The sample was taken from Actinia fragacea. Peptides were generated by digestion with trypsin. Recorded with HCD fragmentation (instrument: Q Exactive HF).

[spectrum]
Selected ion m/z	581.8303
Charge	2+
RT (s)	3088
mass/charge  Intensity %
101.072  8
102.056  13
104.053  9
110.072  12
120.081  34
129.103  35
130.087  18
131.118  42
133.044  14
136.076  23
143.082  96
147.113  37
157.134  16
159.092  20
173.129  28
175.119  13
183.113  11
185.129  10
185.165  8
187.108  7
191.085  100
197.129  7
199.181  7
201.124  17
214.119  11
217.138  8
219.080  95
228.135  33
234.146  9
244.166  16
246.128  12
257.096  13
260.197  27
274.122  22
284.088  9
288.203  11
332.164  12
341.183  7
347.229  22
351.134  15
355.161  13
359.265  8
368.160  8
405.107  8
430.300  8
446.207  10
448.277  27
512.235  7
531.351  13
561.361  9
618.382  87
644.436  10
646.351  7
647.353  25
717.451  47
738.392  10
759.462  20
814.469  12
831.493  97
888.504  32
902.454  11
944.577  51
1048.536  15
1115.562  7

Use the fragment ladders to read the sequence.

The precursor's neutral mass is 1161.646 Da, given m/z 581.8303 and charge 2+.

From the C-terminus, the y series, with water plus one proton (19.018) as its origin:
y1 147.113: +128.095 = K
y2 260.197: +113.084 = L/I
y3 347.229: +87.032 = S
y4 448.277: +101.048 = T
y5 561.361: +113.084 = L/I
y6 618.382: +57.021 = G
y7 717.451: +99.069 = V
y8 831.493: +114.042 = N
y9 944.577: +113.084 = L/I
Gap between the last y ion and the whole peptide (MH+): 218.08 = a gap (could be A + M(+15.99), or M + S, in either order)

Reading from the N-terminal end, the b series starts at a proton (1.007):
b2 219.080: +218.073 = a gap (could be A + M(+15.99), or M + S, in either order)
b3 332.164: +113.084 = L/I
b4 446.207: +114.043 = N

These steps get as far as <gap 218.073>LNVGLTSLK, leaving the gaps open. Each L may be isoleucine.

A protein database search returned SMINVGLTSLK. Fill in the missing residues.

The gap of 218.073 is SM, calculated 218.073.
Calculated mass 1161.643 Da; observed 1161.646 Da.

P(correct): 99%
Peak labels: imm(M) = 104.053; y1-H2O = 129.103; y1-NH3 = 130.087; y1 = 147.113; int(SL-CO) = 173.129; int(SL-H2O) = 183.113; a2 = 191.085; int(SL) = 201.124; int(NV) = 214.119; b2 = 219.080; int(IN) = 228.135; y2 = 260.197; b3 = 332.164; y3 = 347.229; b4 = 446.207; y4 = 448.277; y5 = 561.361; y6 = 618.382; y7 = 717.451; y8-NH3 = 814.469; y8 = 831.493; y9 = 944.577